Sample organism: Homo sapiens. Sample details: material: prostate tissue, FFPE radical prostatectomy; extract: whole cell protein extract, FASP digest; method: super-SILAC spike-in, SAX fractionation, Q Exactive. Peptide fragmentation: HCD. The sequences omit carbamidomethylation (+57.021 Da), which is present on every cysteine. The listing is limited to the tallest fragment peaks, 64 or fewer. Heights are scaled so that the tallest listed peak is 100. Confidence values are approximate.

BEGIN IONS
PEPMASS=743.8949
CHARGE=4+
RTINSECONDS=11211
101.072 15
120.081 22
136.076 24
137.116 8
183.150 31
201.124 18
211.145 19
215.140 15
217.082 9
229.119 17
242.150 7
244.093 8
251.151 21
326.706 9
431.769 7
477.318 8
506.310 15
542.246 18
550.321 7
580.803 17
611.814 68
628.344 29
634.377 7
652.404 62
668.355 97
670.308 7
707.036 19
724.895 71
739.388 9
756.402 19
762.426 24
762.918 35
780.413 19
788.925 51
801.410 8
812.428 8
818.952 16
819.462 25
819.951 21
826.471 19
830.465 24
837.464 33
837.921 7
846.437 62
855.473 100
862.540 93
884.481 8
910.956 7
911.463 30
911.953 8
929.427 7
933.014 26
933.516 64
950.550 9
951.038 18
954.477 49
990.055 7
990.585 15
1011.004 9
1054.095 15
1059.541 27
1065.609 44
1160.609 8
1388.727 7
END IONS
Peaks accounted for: 1059.541 (y_8); 611.814 (y_9^2 +Y); 668.355 (y_10^2 +L); 724.895 (y_11^2 +L); 788.925 (y_12^2 +Q); 846.437 (y_13^2 +D); 910.956 (y_14^2 +E); 954.477 (y_15^2 +S); 1011.004 (y_16^2 +L); 756.402 (b_7); 855.473 (b_8 +V); 1065.609 (b_10 +PL); 929.427 (y_7-NH3); 780.413 (y_12-NH3^2); 837.921 (y_13-NH3^2); 837.464 (b_8-H2O); 739.388 (precursor-H2O^4); 183.150 (PI-CO internal); 201.124 (TV internal); 211.145 (PI internal); 217.082 (SE internal); 242.150 (QL internal); 244.093 (DQ internal); 542.246 (PLSED internal); 670.308 (PLSEDQ internal); 101.072 (imm Q); 120.081 (imm F); 136.076 (imm Y)
First choice: [Gln->pyro-Glu]-QPIPVHTVPLSEDQLLYLPFRNCPR
Assignment confidence: good
Close rivals: none in contention
Modified residues: cyclisation to pyroglutamate on the N-terminus | Molecular formula: C136H210N36O37S | Mass error: +4.3 ppm | Share of listed intensity explained: 54% | Backbone bonds with an ion: 11 of 24 | Source protein: Prostatic acid phosphatase (ACP3, P15309) | Location: 139-163 | Observed mass: 2971.550 Da | Order not fixed by the main ion series: Q1-T7, L18-R25